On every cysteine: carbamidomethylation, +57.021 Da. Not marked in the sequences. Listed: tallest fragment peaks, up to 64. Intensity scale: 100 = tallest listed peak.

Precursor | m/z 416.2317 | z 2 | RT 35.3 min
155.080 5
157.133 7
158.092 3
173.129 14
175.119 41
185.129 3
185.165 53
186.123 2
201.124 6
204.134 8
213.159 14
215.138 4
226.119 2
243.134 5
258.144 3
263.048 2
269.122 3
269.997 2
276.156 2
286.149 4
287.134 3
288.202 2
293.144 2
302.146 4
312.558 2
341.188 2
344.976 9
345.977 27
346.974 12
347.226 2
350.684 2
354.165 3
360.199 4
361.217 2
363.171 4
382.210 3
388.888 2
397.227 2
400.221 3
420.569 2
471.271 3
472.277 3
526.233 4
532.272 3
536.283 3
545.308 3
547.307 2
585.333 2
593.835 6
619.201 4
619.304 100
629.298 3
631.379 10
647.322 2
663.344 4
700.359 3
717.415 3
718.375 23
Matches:
1) IVSDLER 0.90
Modifications: none; Formula: C35H62N10O13; Mass error: -1.1 ppm; Share of listed intensity explained: 57%; Cleavages seen: 4 of 6; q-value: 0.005; Protein: Phosphate-specific transport system accessory protein PhoU homolog (phoU, O67053); Taxon: Aquifex aeolicus; Order not shown by the fragments: D4-E6
Annotation:
- 619.304: y5
- 185.165: a2
- 175.119: y1
- 718.375: y6
- 213.159: b2
- 243.134: int(LE)
- 286.149: y2-H2O
- 215.138: int(LE-CO)
- 158.092: y1-NH3
- 700.359: y6-H2O
- 400.221: y3-NH3
- 287.134: y2-NH3
- 532.272: y4
- 350.684: y6-H2O++

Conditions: In terms of species, the sample is from Aquifex aeolicus. Sample details: strain: VF5; material: cells; medium: SME mineral medium with H2/CO2 and thiosulfate; time: late exponential phase; extract: soluble fraction. Cleavage enzyme: trypsin. Fragment spectra were generated by HCD and measured on Q Exactive.